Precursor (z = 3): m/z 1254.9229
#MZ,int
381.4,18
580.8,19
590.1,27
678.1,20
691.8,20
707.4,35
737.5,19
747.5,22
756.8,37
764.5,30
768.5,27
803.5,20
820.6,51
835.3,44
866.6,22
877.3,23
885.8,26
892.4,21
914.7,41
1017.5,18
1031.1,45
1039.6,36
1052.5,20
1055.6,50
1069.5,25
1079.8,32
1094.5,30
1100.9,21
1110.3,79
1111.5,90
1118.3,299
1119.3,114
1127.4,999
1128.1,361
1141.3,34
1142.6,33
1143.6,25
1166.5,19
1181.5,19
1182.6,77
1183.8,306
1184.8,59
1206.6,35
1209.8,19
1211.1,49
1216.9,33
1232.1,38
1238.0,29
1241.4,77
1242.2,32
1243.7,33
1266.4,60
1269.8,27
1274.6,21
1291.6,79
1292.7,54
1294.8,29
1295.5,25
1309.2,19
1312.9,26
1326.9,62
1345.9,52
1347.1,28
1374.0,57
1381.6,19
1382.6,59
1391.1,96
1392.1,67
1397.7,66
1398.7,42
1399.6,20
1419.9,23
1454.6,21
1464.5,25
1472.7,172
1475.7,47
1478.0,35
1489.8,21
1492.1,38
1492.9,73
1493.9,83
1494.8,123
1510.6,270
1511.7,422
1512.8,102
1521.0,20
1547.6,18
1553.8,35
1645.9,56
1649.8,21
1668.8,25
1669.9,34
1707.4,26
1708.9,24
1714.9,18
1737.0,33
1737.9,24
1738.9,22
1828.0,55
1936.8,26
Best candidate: YSVENNLYQATNIPNNTGTPVQYAGSTTGPGYNEK 90%
Formula: C163H244N44O59; Mass error: +0.6 ppm; Neutral mass: 3761.747 Da; Order taken from the database: Y1-V3, E4-L7, T11-N12, P14-T17, G18-T19, P20-V21, Q22-T28, G29-K35
Annotation:
- 764.5: y7
- 820.6: b7
- 1094.5: b9-NH3
- 1111.5: b9
- 1118.3: y22-H2O++
- 1127.4: y22++
- 1182.6: b10
- 1183.8: y23++
- 1391.1: y27++
- 1397.7: b12
- 1398.7: b12 isotope
- 1454.6: y14-H2O
- 1472.7: y14
- 1493.9: b13-NH3
- 1510.6: b13
- 1553.8: y15-H2O
- 1668.8: y16
- 1707.4: y32++
- 1936.8: b17

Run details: Species listed for the study: Bathymodiolus thermophilus and Bathymodiolus azoricus. Experimental condition: material: gill tissue. enzyme=trypsin. Fragment tolerance: 0.5 m/z.